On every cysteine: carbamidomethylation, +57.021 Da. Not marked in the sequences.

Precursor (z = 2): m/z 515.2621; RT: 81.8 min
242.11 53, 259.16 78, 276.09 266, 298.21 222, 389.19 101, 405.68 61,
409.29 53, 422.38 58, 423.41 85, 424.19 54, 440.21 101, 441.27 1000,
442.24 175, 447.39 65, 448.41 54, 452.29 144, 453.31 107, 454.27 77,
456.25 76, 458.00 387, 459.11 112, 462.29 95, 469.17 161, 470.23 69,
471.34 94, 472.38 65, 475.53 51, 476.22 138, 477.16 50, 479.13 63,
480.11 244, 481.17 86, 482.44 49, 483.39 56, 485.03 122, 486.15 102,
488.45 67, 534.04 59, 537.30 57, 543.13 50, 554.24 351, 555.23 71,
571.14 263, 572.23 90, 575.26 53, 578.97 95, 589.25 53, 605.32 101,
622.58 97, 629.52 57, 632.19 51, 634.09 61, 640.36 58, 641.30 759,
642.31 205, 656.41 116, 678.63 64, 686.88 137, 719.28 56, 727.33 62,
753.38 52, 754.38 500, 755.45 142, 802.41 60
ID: DCLSIPYR[Label:13C(6)]
How sure: almost certain
Also possible: none found
Error: +3.9 ppm | Explained intensity: 50% | Cleavages seen: 5 of 7 | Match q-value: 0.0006 | Protein match: DNA-dependent protein kinase catalytic subunit (PRKDC, P78527) | Protein positions: 2247-2254 | Observed mass: 1028.510 Da | Order taken from the database: P6-R8
Peak annotations: 441.27: y3; 641.30: y5; 754.38: y6; 458.00: y7++; 554.24: y4; 276.09: b2; 642.31: y5 M+1; 442.24: y3 M+1; 755.45: y6 M+1; 476.22: b4; 389.19: b3; 555.23: y4 M+1; 537.30: y4-NH3; 589.25: b5; 477.16: b4 M+1

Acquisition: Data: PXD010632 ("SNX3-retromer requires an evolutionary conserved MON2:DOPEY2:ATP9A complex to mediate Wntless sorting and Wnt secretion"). Organism of origin: Homo sapiens. The sample: strain: RPE-1; material: cell lysate; extract: GFP nanotrap immunoprecipitation; silac channels: GFP (light), GFP-SNX3 (medium), GFP-SNX12 (heavy). Protein cleavage by trypsin. The peptide ions were fragmented by CID; the mass spectrometer was LTQ Orbitrap Velos. Expect fragment mass errors of up to 0.5 m/z.